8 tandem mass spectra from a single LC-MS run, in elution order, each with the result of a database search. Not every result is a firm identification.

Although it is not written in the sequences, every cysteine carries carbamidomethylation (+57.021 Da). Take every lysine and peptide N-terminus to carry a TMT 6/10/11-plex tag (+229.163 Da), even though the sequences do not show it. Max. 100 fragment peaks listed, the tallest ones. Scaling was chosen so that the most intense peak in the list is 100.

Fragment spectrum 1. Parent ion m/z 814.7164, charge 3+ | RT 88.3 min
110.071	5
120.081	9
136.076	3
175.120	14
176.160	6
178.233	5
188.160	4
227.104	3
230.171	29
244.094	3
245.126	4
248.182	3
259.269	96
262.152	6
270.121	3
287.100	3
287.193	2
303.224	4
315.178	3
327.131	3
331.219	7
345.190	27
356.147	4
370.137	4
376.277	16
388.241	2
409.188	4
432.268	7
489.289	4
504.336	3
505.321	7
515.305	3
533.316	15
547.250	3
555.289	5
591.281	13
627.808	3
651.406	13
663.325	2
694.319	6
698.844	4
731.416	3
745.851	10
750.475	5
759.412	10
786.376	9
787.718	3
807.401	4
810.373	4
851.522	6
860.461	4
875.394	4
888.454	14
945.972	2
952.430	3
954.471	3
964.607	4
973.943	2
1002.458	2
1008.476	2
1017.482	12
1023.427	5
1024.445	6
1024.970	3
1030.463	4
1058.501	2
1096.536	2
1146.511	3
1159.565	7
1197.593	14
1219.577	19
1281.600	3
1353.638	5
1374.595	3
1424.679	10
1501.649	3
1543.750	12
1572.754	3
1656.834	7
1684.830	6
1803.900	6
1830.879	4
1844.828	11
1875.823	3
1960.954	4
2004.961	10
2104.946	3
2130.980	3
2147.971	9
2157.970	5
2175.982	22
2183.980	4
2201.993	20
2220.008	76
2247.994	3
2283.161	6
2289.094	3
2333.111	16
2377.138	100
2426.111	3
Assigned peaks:
| m/z | ion |
|---|---|
| 175.12 | y1 |
| 262.15 | y2 |
| 409.19 | y3 |
| 331.22 | b1 |
| 432.27 | b2 |
| 533.32 | b3 |
| 759.41 | b5 |
| 888.45 | b6 |
| 1353.64 | b11 |
| 1424.68 | b12 |
| 1684.83 | b14 |
| 245.13 | y2-NH3 |
| 345.19 | y3-CH4SO |
| 547.25 | y5-CH4SO |
| 694.32 | y6-CH4SO |
| 807.40 | y7-CH4SO |
| 954.47 | y8-CH4SO |
| 1197.59 | y11-CH4SO |
| 515.31 | b3-H2O |
| 303.22 | a1 |
| 505.32 | a3 |
| 731.42 | a5 |
| 860.46 | a6 |
| 1656.83 | a14 |
| 120.08 | F immonium |
| 230.17 | cleaved tag |
Possible sequences:
* TTTPEEVGDTAAFLFSDM[Oxidation]SR with a sodium ion in place of a proton (+21.982 Da); the site is not settled, 0.40
* something unlisted, 0.60

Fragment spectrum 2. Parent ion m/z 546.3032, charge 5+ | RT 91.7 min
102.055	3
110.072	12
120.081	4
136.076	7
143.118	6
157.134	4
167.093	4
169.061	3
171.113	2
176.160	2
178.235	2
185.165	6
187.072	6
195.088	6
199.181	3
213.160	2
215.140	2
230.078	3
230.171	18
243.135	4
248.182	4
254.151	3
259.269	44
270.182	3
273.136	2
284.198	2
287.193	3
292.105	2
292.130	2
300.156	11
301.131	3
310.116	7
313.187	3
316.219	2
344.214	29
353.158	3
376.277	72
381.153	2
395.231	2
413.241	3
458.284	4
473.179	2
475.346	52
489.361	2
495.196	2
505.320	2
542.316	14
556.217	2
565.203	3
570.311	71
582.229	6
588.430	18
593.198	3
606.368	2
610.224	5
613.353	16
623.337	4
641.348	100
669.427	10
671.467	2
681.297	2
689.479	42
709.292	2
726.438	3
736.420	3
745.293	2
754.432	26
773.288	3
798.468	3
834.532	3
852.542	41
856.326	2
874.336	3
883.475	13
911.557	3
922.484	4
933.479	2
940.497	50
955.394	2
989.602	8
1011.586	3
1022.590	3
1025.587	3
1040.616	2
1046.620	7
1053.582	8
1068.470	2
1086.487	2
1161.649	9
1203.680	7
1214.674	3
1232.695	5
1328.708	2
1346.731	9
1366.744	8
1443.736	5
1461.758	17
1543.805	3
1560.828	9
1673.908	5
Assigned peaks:
| m/z | ion |
|---|---|
| 376.28 | y1 |
| 475.35 | y2 |
| 588.43 | y3 |
| 689.48 | y4 |
| 852.54 | y5 |
| 989.60 | y6 |
| 1046.62 | y7 |
| 1161.65 | y8 |
| 1232.70 | y9 |
| 1346.73 | y10 |
| 1461.76 | y11 |
| 1560.83 | y12 |
| 1673.91 | y13 |
| 287.19 | b1 |
| 344.21 | b2 |
| 570.31 | b4 |
| 641.35 | b5 |
| 754.43 | b6 |
| 883.48 | b7 |
| 940.50 | b8 |
| 1053.58 | b9 |
| 671.47 | y4-H2O |
| 834.53 | y5-H2O |
| 1214.67 | y9-H2O |
| 1443.74 | y11-H2O |
| 1543.81 | y12-NH3 |
| 623.34 | b5-H2O |
| 736.42 | b6-H2O |
| 922.48 | b8-H2O |
| 316.22 | a2 |
| 542.32 | a4 |
| 613.35 | a5 |
| 726.44 | a6 |
| 1025.59 | a9 |
| 143.12 | internal-GI-CO |
| 167.09 | internal-GH-CO |
| 169.06 | internal-EG-H2O |
| 171.11 | internal-GI |
| 185.17 | internal-LV-CO |
| 187.07 | internal-EG |
| 195.09 | internal-GH |
| 213.16 | internal-LV |
| 215.14 | internal-TI |
| 230.08 | internal-DN |
| 243.14 | internal-IE |
| 273.14 | internal-HY-CO |
| 284.20 | internal-GIL |
| 300.16 | internal-IEG |
| 301.13 | internal-HY |
| 310.12 | internal-DGH |
| 381.15 | internal-ADGH |
| 413.24 | internal-IEGI |
| 473.18 | internal-DGHY |
| 102.06 | E immonium |
| 110.07 | H immonium |
| 136.08 | Y immonium |
| 230.17 | cleaved tag |
Possible sequences:
* GGPEAIEGILVDNADGHYTIVK picked at isotope +1, 0.99

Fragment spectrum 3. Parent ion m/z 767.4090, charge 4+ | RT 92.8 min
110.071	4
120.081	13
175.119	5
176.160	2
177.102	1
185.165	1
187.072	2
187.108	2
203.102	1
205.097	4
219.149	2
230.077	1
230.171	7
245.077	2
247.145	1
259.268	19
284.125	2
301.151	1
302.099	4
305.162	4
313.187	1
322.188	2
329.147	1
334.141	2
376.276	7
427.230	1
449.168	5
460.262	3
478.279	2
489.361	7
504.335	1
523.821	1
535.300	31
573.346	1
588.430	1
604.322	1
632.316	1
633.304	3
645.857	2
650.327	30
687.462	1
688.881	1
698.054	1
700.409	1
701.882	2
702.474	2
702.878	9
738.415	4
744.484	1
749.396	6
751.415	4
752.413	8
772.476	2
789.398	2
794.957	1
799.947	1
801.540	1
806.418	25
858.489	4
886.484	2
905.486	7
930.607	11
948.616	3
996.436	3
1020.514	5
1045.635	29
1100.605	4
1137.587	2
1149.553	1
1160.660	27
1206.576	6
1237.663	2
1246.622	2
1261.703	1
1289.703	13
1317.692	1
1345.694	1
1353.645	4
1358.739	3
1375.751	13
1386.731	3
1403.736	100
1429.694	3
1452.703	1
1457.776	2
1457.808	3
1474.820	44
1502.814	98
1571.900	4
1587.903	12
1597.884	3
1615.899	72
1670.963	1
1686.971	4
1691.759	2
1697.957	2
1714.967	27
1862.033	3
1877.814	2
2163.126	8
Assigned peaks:
| m/z | ion |
|---|---|
| 175.12 | y1 |
| 322.19 | y2 |
| 478.28 | y4 |
| 535.30 | y5 |
| 650.33 | y6 |
| 749.40 | y7 |
| 806.42 | y8 |
| 905.49 | y9 |
| 1020.51 | y10 |
| 1149.55 | y11 |
| 1206.58 | y12 |
| 1353.65 | y13 |
| 1452.70 | y14 |
| 460.26 | b2 |
| 573.35 | b3 |
| 930.61 | b4 |
| 701.88 | b8++ |
| 751.42 | b9++ |
| 305.16 | y2-NH3 |
| 633.30 | y6-NH3 |
| 789.40 | y8-NH3 |
| 1597.88 | b10-NH3 |
| 230.08 | internal-N[Deamidated]GG |
| 302.10 | internal-GED |
| 329.15 | internal-GVN[Deamidated]G |
| 334.14 | internal-FGE |
| 449.17 | internal-FGED |
| 120.08 | F immonium |
| 230.17 | cleaved tag |
Possible sequences:
* TELKNDENVLVFGEDVGVN[Deamidated]GGVFR, 0.99

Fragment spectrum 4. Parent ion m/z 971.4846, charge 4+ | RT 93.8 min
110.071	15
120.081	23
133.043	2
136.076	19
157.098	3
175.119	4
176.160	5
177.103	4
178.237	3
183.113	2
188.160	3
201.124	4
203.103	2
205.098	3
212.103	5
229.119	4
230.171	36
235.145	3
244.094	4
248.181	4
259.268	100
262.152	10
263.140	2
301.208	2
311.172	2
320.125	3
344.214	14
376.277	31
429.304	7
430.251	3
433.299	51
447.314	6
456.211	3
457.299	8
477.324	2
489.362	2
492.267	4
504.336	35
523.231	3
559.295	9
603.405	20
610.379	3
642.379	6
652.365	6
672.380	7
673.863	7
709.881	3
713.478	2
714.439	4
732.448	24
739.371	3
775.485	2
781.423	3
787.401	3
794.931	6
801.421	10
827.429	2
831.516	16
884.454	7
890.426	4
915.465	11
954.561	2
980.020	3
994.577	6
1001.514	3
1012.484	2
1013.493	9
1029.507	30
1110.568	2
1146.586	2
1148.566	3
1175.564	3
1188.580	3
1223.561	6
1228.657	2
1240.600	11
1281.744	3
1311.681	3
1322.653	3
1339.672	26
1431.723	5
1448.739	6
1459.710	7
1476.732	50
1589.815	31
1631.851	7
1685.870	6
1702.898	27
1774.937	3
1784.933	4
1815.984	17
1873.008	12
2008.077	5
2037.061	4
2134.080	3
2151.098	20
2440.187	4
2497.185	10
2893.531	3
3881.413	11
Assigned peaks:
| m/z | ion |
|---|---|
| 376.28 | y1 |
| 433.30 | y2 |
| 504.34 | y3 |
| 603.41 | y4 |
| 732.45 | y5 |
| 831.52 | y6 |
| 994.58 | y7 |
| 301.21 | b1 |
| 430.25 | b2 |
| 559.30 | b3 |
| 672.38 | b4 |
| 801.42 | b5 |
| 915.47 | b6 |
| 1029.51 | b7 |
| 1240.60 | b9 |
| 1339.67 | b10 |
| 1476.73 | b11 |
| 1589.82 | b12 |
| 1702.90 | b13 |
| 1815.98 | b14 |
| 1873.01 | b15 |
| 2151.10 | b17 |
| 2440.19 | b19 |
| 2497.19 | b20 |
| 714.44 | y5-H2O |
| 1012.48 | b7-NH3 |
| 1459.71 | b11-NH3 |
| 1685.87 | b13-NH3 |
| 2134.08 | b17-NH3 |
| 1001.51 | a7 |
| 1311.68 | a10 |
| 1448.74 | a11 |
| 177.10 | internal-GF-CO |
| 201.12 | internal-VE-CO |
| 205.10 | internal-GF |
| 212.10 | internal-NP |
| 229.12 | internal-VE |
| 235.15 | internal-YV-CO |
| 244.09 | internal-EN |
| 263.14 | internal-YV |
| 311.17 | internal-PNV |
| 320.13 | internal-FGD |
| 477.32 | internal-HILL |
| 110.07 | H immonium |
| 120.08 | F immonium |
| 133.04 | C(cam) immonium |
| 136.08 | Y immonium |
| 230.17 | cleaved tag |
| 1013.49 | b7-NH3 isotope |
Possible sequences:
* AEEIENNPNVHILLGYDCEGFGDAYVEVAGK picked at isotope +2, 0.99

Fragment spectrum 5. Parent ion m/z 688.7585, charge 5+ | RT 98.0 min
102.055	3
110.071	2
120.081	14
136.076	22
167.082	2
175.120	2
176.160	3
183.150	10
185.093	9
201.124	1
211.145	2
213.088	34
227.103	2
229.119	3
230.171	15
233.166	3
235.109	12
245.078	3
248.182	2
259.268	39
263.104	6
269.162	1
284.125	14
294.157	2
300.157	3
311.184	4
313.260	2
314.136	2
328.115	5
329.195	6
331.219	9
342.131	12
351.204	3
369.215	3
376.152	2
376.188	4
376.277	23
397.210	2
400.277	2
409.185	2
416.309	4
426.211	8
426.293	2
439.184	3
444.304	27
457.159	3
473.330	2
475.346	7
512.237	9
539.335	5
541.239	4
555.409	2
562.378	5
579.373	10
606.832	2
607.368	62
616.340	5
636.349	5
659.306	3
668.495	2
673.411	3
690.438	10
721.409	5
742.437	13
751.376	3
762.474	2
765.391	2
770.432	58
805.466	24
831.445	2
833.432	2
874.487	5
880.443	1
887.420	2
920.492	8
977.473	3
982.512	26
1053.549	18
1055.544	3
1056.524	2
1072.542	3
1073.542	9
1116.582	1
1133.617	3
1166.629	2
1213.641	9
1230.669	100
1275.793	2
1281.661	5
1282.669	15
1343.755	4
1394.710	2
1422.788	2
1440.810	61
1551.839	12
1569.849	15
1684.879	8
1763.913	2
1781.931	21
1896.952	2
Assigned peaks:
| m/z | ion |
|---|---|
| 376.28 | y1 |
| 475.35 | y2 |
| 562.38 | y3 |
| 690.44 | y4 |
| 805.47 | y5 |
| 920.49 | y6 |
| 1133.62 | y8 |
| 1230.67 | y9 |
| 1343.76 | y10 |
| 1440.81 | y11 |
| 1569.85 | y12 |
| 1684.88 | y13 |
| 1781.93 | y14 |
| 1896.95 | y15 |
| 331.22 | b1 |
| 444.30 | b2 |
| 607.37 | b3 |
| 770.43 | b4 |
| 982.51 | b6 |
| 1053.55 | b7 |
| 1166.63 | b8 |
| 1281.66 | b9 |
| 673.41 | y4-NH3 |
| 1116.58 | y8-NH3 |
| 1213.64 | y9-NH3 |
| 606.83 | y9-H2O++ |
| 1422.79 | y11-H2O |
| 1551.84 | y12-H2O |
| 1763.91 | y14-H2O |
| 426.29 | b2-H2O |
| 416.31 | a2 |
| 579.37 | a3 |
| 742.44 | a4 |
| 183.15 | internal-PI-CO |
| 185.09 | internal-PD-CO |
| 201.12 | internal-ID-CO |
| 211.15 | internal-PI |
| 213.09 | internal-PD |
| 227.10 | internal-EP |
| 229.12 | internal-ID |
| 235.11 | internal-DF-CO |
| 245.08 | internal-DE |
| 263.10 | internal-DF |
| 284.13 | internal-PDA |
| 300.16 | internal-DAI |
| 311.18 | internal-PGR |
| 328.12 | internal-DPD |
| 342.13 | internal-PDE |
| 376.15 | internal-YPD |
| 376.19 | internal-IDF |
| 397.21 | internal-PDAI |
| 426.21 | internal-PGRN[Deamidated] |
| 439.18 | internal-PDEP |
| 457.16 | internal-DPDE |
| 512.24 | internal-PDAID |
| 541.24 | internal-PGRN[Deamidated]D |
| 636.35 | internal-PIPGRN[Deamidated] |
| 659.31 | internal-PDAIDF |
| 102.06 | E immonium |
| 120.08 | F immonium |
| 136.08 | Y immonium |
| 230.17 | cleaved tag |
| 1282.67 | b9 isotope |
Possible sequences:
* TLYYPDAIDFLDPDEPIPGRN[Deamidated]DQSVK picked at isotope +2, 0.90

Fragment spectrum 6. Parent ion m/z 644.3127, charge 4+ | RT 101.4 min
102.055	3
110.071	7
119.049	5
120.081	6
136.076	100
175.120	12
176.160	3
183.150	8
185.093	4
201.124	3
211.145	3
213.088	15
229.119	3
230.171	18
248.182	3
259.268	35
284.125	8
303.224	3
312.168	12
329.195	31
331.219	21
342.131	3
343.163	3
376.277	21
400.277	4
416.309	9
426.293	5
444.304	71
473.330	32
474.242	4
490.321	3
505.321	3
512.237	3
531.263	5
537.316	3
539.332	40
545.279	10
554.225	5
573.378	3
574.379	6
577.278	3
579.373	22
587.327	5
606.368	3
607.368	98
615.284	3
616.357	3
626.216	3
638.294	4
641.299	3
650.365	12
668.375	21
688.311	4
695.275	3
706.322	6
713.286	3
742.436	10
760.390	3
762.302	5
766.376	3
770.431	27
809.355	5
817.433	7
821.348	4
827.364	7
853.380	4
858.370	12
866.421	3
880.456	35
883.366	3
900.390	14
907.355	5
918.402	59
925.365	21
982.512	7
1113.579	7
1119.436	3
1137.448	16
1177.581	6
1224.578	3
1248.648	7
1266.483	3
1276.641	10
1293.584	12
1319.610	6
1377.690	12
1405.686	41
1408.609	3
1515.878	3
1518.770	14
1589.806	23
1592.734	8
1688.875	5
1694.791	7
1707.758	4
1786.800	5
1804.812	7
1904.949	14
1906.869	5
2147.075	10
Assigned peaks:
| m/z | ion |
|---|---|
| 175.12 | y1 |
| 329.20 | y3 |
| 539.33 | y5 |
| 668.38 | y6 |
| 880.46 | y8 |
| 1293.58 | y11 |
| 1408.61 | y12 |
| 1592.73 | y14 |
| 1707.76 | y15 |
| 1804.81 | y16 |
| 331.22 | b1 |
| 444.30 | b2 |
| 607.37 | b3 |
| 770.43 | b4 |
| 982.51 | b6 |
| 1694.79 | b12 |
| 1906.87 | b14 |
| 312.17 | y3-NH3 |
| 650.37 | y6-H2O |
| 766.38 | y7-NH3 |
| 638.29 | y11-H2O++ |
| 1786.80 | y16-H2O |
| 426.29 | b2-H2O |
| 303.22 | a1 |
| 416.31 | a2 |
| 579.37 | a3 |
| 742.44 | a4 |
| 183.15 | internal-PI-CO |
| 185.09 | internal-PD-CO |
| 201.12 | internal-ID-CO |
| 211.15 | internal-PI |
| 213.09 | internal-PD |
| 229.12 | internal-ID |
| 284.13 | internal-PDA |
| 342.13 | internal-PDE |
| 512.24 | internal-PDAID |
| 102.06 | E immonium |
| 120.08 | F immonium |
| 136.08 | Y immonium |
| 230.17 | cleaved tag |
Possible sequences:
* TLYYPDAIDFLDPDEPIPGR with a calcium ion in place of two protons (+37.947 Da); the site is not settled, 0.90

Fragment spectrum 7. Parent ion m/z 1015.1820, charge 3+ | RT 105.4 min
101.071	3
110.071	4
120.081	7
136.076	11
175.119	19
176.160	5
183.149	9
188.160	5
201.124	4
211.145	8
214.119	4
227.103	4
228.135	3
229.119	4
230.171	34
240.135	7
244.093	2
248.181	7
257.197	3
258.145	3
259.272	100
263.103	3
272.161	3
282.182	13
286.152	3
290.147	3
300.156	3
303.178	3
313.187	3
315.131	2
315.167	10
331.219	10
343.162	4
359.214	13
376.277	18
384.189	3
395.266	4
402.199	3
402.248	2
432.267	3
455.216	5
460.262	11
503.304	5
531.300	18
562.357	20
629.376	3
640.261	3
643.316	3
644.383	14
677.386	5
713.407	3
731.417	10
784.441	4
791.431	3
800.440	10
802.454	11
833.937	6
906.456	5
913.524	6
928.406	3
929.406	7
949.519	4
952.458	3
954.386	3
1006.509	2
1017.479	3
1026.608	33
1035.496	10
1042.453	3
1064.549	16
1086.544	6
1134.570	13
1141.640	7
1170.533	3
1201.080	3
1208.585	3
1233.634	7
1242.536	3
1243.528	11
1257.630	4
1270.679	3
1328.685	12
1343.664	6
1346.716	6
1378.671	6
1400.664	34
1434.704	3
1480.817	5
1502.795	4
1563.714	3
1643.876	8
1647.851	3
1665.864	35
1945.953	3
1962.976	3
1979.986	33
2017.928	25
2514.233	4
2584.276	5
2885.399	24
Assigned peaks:
| m/z | ion |
|---|---|
| 175.12 | y1 |
| 303.18 | y2 |
| 402.25 | y3 |
| 629.38 | y5 |
| 800.44 | y7 |
| 913.52 | y8 |
| 1026.61 | y9 |
| 1141.64 | y10 |
| 1270.68 | y11 |
| 1480.82 | y13 |
| 1643.88 | y14 |
| 1979.99 | y17 |
| 2584.28 | y23 |
| 359.21 | b1 |
| 460.26 | b2 |
| 531.30 | b3 |
| 644.38 | b4 |
| 731.42 | b5 |
| 802.45 | b6 |
| 949.52 | b7 |
| 1064.55 | b8 |
| 1400.66 | b11 |
| 1563.71 | b12 |
| 2017.93 | b16 |
| 2514.23 | b21 |
| 286.15 | y2-NH3 |
| 1962.98 | y17-NH3 |
| 713.41 | b5-H2O |
| 784.44 | b6-H2O |
| 331.22 | a1 |
| 432.27 | a2 |
| 503.30 | a3 |
| 183.15 | internal-PL-CO |
| 201.12 | internal-LS |
| 211.15 | internal-PL |
| 214.12 | internal-NV |
| 228.14 | internal-VQ |
| 229.12 | internal-DL |
| 263.10 | internal-FD |
| 272.16 | internal-ALS |
| 315.13 | internal-DAQ |
| 455.22 | internal-PLED |
| 101.07 | Q immonium |
| 120.08 | F immonium |
| 136.08 | Y immonium |
| 230.17 | cleaved tag |
Possible sequences:
* ETALSAFDAQDYPLEDLIGNVQVQR + a sodium ion in place of a proton (+21.982 Da) (site open), 0.90

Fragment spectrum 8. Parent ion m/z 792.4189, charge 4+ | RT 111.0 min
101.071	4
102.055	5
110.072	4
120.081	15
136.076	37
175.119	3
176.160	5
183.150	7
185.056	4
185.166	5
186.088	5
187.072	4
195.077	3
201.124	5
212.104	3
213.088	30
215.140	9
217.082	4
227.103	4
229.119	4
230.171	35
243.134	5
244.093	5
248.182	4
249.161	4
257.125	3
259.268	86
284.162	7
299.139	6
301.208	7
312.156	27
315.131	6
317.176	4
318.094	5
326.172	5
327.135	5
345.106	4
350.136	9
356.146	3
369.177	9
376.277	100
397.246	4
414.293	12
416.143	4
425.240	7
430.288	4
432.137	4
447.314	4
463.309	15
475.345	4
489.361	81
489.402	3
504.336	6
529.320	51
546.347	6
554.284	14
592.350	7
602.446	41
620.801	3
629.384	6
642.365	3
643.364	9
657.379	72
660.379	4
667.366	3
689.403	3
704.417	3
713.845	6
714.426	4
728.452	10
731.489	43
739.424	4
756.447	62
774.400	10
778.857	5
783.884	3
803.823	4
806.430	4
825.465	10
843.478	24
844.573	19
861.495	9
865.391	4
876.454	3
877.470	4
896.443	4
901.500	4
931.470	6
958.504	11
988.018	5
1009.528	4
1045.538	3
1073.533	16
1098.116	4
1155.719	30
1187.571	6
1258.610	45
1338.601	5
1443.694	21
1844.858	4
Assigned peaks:
| m/z | ion |
|---|---|
| 376.28 | y1 |
| 489.36 | y2 |
| 602.45 | y3 |
| 731.49 | y4 |
| 844.57 | y5 |
| 1155.72 | y8 |
| 301.21 | b1 |
| 414.29 | b2 |
| 529.32 | b3 |
| 657.38 | b4 |
| 756.45 | b5 |
| 843.48 | b6 |
| 958.50 | b7 |
| 1073.53 | b8 |
| 1187.57 | b9 |
| 1258.61 | b10 |
| 1443.69 | b12 |
| 739.42 | b5-NH3 |
| 825.47 | b6-H2O |
| 629.38 | a4 |
| 728.45 | a5 |
| 1045.54 | a8 |
| 186.09 | internal-NA |
| 187.07 | internal-GE |
| 201.12 | internal-ID-CO |
| 213.09 | internal-PD |
| 215.14 | internal-IE-CO |
| 229.12 | internal-ID |
| 243.13 | internal-IE |
| 244.09 | internal-DQ |
| 257.13 | internal-AQG |
| 299.14 | internal-YY-CO |
| 312.16 | internal-PDV |
| 315.13 | internal-QGE |
| 318.09 | internal-SN[Deamidated]D |
| 326.17 | internal-LPD |
| 327.14 | internal-YY |
| 345.11 | internal-N[Deamidated]DN |
| 350.14 | internal-GEY |
| 416.14 | internal-N[Deamidated]DNA |
| 425.24 | internal-LPDV |
| 432.14 | internal-SN[Deamidated]DN |
| 554.28 | internal-PDVIE |
| 667.37 | internal-PDVIEI |
| 101.07 | Q immonium |
| 102.06 | E immonium |
| 136.08 | Y immonium |
| 230.17 | cleaved tag |
Possible sequences:
* AIDQVSN[Deamidated]DNAQGEYYLPDVIEILK, 0.99

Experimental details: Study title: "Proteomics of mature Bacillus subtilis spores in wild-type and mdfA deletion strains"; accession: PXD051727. Sampled organism(s): Bacillus subtilis PY79. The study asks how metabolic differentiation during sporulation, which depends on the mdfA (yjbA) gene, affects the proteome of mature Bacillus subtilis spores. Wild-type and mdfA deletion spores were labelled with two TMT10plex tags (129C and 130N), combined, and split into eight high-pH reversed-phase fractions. Sample conditions: strain: PY79; material: mature spores; extract: high pH reversed-phase peptide fraction; fraction: 3. Enzyme: trypsin. Instrument of acquisition: Orbitrap Fusion.